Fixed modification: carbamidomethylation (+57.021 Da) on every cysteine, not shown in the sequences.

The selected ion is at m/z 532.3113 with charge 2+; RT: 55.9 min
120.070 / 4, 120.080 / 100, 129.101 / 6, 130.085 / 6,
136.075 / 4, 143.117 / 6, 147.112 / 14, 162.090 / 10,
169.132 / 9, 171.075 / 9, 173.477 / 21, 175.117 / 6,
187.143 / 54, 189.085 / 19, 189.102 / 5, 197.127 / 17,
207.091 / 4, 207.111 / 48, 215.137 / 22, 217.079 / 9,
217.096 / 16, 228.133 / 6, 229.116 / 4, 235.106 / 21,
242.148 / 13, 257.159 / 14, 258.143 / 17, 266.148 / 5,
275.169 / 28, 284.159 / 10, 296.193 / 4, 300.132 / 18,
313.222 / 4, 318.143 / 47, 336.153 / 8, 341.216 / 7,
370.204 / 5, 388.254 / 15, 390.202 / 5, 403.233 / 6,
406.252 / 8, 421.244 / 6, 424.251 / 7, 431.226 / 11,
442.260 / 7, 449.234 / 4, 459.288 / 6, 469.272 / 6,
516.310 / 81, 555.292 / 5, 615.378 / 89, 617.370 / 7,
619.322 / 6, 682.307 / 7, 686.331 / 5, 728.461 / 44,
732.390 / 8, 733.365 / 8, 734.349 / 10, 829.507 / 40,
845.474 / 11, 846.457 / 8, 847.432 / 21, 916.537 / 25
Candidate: FSTLVGAIQK
Confidence: 99%
Chemical formula: C49H82N12O14; Precursor error: +0.7 ppm; From protein: Transforming growth factor-beta-induced protein ig-h3 (ROHU_014466, A0A498NUS4); Location: 508-517; Neutral mass: 1062.608 Da; Residues the ladder does not order: none
Fragment annotation:
mz,ion
120.08,immonium F
129.10,y1-H2O
130.09,y1-NH3
147.11,y1
171.08,ST-H2O internal
187.14,TL-CO internal
189.09,ST internal
197.13,TL-H2O internal
207.11,a2
215.14,TL internal
217.10,b2-H2O
228.13,VGA internal
235.11,b2
242.15,IQ internal
257.16,y2-H2O
258.14,y2-NH3
275.17,y2
318.14,b3-H2O
336.15,b3
341.22,LVGA internal
370.20,GAIQ internal
388.25,y3
406.25,y8-H2O^2
421.24,a4
431.23,b4-H2O
442.26,y4-NH3
449.23,b4
459.29,y4
516.31,y5
615.38,y6
728.46,y7
829.51,y8
916.54,y9

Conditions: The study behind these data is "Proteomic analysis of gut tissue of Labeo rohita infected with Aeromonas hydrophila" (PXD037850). Origin (species): Labeo rohita. Sample conditions: material: intestine tissue; treatment: vehicle (PBS injection); time: 48 hours post infection. Digested with trypsin. Note that the data were acquired on Orbitrap Fusion with HCD fragmentation.